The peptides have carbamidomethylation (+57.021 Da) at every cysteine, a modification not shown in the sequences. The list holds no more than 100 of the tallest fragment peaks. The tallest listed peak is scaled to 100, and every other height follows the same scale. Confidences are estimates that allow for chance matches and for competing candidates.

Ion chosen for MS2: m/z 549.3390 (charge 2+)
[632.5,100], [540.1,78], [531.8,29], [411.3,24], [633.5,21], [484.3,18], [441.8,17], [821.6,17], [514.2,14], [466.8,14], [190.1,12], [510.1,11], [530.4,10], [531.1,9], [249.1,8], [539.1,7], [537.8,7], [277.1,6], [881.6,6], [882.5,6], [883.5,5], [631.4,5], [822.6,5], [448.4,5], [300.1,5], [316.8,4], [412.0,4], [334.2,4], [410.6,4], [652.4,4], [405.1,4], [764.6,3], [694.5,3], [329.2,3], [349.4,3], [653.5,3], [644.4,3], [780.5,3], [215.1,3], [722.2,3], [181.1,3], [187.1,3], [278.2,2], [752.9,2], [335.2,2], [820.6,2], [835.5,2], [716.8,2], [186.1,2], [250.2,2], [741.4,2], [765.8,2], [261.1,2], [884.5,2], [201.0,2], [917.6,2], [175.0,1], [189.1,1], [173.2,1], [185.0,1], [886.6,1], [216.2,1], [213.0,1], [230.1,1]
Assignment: FEGK[Label:2H(4)]PLLQR[Label:13C(6)]
Reliability: highly likely, 95%
PTMs: a SILAC label on K4 and a heavy SILAC label on R9
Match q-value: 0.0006
Taxon: Homo sapiens
Observed mass: 1096.663 Da
Order not fixed by the main ion series: F1-E2, P5-Q8
Assigned peaks: 181.1 is y1, 249.1 is a2, 277.1 is b2, 334.2 is b3, 411.3 is y7++, 448.4 is b4-H2O, 540.1 is prec-H2O++, 632.5 is y5, 633.5 is y5 isotope, 764.6 is y6, 821.6 is y7, 822.6 is y7 isotope, 917.6 is b8

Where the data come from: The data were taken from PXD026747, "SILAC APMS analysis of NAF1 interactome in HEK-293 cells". The sample was prepared from Homo sapiens. SILAC (light/medium/heavy) GFP-Trap IP, SDS-PAGE, ten gel slices, in-gel trypsin digestion, nanoLC on LTQ Orbitrap Elite, CID in ion trap. Recorded for this sample: strain: Flp-In T-REx 293; material: cells; time: 3 h induction. Digestion was done with trypsin. MS used: LTQ Orbitrap Elite. Low-resolution MS/MS; allow 0.5 m/z on fragment masses.